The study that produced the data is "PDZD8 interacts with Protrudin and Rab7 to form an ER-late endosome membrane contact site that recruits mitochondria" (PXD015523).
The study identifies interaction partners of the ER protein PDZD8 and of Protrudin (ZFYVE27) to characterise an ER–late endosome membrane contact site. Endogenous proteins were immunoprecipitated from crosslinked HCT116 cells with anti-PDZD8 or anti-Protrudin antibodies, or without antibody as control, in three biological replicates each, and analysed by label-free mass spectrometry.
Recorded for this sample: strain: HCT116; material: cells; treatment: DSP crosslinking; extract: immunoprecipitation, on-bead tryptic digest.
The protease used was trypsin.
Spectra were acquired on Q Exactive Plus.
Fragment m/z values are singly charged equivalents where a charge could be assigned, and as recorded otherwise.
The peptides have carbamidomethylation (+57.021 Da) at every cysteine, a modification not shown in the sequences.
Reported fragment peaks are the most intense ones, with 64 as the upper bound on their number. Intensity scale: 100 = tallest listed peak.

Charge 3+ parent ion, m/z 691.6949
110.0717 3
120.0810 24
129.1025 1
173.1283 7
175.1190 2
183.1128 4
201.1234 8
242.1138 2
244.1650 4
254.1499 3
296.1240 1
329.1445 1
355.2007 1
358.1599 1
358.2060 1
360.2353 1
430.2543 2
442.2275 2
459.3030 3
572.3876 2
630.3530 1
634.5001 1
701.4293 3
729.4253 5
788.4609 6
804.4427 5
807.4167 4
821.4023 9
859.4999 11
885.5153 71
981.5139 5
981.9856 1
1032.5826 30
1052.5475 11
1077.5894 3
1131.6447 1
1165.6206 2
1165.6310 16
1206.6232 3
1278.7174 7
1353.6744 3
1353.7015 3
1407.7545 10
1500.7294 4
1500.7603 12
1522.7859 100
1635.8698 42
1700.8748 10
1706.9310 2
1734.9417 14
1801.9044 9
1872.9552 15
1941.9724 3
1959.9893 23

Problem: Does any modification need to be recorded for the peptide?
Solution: None.

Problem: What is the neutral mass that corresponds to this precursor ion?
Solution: 2072.063 Da. Working: subtract the proton mass 1.00728 from the m/z, then multiply by 3.

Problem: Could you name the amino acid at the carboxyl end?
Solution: Lysine [K].

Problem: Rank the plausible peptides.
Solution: ISATSIFFESMPYKLNPK (confident, 99%)

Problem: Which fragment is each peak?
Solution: {"immonium F": 120.08, "y17": 1959.99, "y16": 1872.96, "y12": 1500.76, "y7": 859.50, "y14": 1700.87, "y15": 1801.90, "b2": 201.12, "a2": 173.13, "b2-H2O": 183.11, "y2": 244.17, "y13++": 807.42, "y9": 1077.59, "y10": 1206.62, "y11": 1353.67, "b3-H2O": 254.15, "y17-H2O": 1941.97, "y7++": 430.25, "b5-H2O": 442.23, "y1-H2O": 129.10, "y3": 358.21, "b4-H2O": 355.20}

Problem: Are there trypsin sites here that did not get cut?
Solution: Uncut after K14; total 1.

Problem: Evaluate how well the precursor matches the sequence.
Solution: The error is -1.1 ppm relative to the theoretical m/z of 691.6957.

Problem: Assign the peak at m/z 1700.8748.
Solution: Peak at m/z 1700.8748, assigned y14: the last 14 residues (SIFFESMPYKLNPK), charge 1+.

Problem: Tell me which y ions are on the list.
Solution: y2, y3, y7, y9, y10, y11, y12, y13, y14, y15, y16 and y17.